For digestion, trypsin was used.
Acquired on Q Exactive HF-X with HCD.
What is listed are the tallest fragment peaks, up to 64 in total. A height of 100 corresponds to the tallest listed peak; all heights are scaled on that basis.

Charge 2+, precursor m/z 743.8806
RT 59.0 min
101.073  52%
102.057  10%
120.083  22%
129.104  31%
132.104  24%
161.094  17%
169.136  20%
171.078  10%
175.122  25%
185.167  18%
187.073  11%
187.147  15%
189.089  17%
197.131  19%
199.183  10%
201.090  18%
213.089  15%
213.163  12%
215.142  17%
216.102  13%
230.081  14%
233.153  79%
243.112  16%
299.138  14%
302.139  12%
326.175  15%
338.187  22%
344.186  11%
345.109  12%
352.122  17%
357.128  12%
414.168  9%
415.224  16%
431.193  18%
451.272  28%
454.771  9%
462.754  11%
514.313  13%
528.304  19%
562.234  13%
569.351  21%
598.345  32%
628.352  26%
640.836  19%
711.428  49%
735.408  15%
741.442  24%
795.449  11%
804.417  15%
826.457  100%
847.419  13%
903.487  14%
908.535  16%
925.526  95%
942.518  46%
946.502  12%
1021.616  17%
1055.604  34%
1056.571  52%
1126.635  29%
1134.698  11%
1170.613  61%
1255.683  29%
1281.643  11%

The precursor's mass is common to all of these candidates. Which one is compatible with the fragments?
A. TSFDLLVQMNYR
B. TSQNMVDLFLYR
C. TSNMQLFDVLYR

Final answer: B, TSQNMVDLFLYR.

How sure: 0.99
Annotation:
175.12  y1+
338.19  y2+
451.27  y3+
598.35  y4+
711.43  y5+
826.46  y6+
925.53  y7+
1056.57  y8+
1170.61  y9+
189.09  b2+
431.19  b4+
562.23  b5+
1281.64  y10-NH3+
640.84  y10-H2O++
171.08  b2-H2O+
299.14  b3-H2O+
414.17  b4-NH3+
161.09  a2+
216.10  int SQ
243.11  int QN
101.07  Imm-Q
120.08  Imm-F